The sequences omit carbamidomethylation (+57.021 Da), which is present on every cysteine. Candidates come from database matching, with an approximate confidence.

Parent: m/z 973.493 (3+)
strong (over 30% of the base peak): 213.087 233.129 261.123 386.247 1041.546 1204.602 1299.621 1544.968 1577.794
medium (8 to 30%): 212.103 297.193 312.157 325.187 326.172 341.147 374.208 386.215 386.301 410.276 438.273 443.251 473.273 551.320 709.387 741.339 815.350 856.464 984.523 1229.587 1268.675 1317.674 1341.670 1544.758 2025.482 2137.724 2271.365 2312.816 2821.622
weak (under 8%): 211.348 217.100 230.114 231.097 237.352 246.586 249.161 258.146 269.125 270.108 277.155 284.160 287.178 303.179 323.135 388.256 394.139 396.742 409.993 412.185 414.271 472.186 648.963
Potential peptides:
1) EAASAPDVYPGGLLPYLYGGAFSAYLQK [90%]
Molecular formula: C138H200N30O40; Theoretical neutral mass: 2917.4538 Da; Bond coverage: 10 of 27; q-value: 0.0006; Protein: Uncharacterized protein (FUT82_15435, A0A0B7GUU1)
Labelled peaks: 1204.602: y11, 1041.546: y10, 1577.794: y14, 374.208: internal LPY, 1317.674: y12, 341.147: b4-H2O, 856.464: y7, 212.103: internal PGG, 551.320: y4, 741.339: b8, 312.157: internal PDV, 438.273: internal PGGLL, 325.187: internal PGGL, 1341.670: b14, 709.387: y6, 984.523: y9, 388.256: y3, 258.146: y2-NH3, 412.185: b5-H2O, 230.114: internal AAS

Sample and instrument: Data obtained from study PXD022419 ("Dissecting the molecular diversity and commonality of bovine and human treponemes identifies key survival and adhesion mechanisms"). Sample details: organism: Treponema phagedenis; material: cell pellet. Cleaved with trypsin. The instrument was Q Exactive.